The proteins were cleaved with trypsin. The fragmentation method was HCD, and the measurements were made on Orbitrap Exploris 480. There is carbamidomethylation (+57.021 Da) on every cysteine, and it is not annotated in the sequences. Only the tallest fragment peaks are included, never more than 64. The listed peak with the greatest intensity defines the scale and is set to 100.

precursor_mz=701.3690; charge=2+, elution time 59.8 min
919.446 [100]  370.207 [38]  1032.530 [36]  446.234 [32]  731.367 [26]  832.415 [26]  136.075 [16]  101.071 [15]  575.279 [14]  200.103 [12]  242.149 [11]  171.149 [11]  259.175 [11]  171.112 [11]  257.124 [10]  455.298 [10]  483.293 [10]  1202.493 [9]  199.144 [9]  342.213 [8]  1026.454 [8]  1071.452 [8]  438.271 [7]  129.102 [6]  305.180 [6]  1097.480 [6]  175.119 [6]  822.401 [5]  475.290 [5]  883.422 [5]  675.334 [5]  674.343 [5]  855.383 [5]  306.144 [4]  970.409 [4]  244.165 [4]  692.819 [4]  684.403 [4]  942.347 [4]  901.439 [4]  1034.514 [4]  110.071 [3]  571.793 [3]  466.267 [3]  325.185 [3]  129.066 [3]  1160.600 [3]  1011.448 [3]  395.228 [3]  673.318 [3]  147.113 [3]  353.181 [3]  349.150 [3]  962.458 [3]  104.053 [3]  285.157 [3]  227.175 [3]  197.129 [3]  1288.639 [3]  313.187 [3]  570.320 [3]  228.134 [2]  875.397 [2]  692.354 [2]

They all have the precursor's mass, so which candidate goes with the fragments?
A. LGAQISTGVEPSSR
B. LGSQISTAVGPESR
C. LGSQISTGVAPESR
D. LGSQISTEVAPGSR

Final answer: A, LGAQISTGVEPSSR. Compare the matched b and y ions: 14 for A, 3 for B, 3 for C and 3 for D.

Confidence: 0.99
Interpreted peaks: 919.446 -> y9, 370.207 -> b4, 1032.530 -> y10, 446.234 -> y4, 731.367 -> y7, 832.415 -> y8, 101.071 -> imm(Q), 575.279 -> y5, 200.103 -> int. AQ, 242.149 -> b3, 171.112 -> b2, 257.124 -> int. GAQ, 455.298 -> a5, 483.293 -> b5, 342.213 -> a4, 175.119 -> y1, 674.343 -> y6, 901.439 -> y9-18, 571.793 -> y11-18^2+, 466.267 -> b5-17, 129.066 -> int. GA, 353.181 -> b4-17, 1288.639 -> y13, 313.187 -> int. AQI, 570.320 -> b6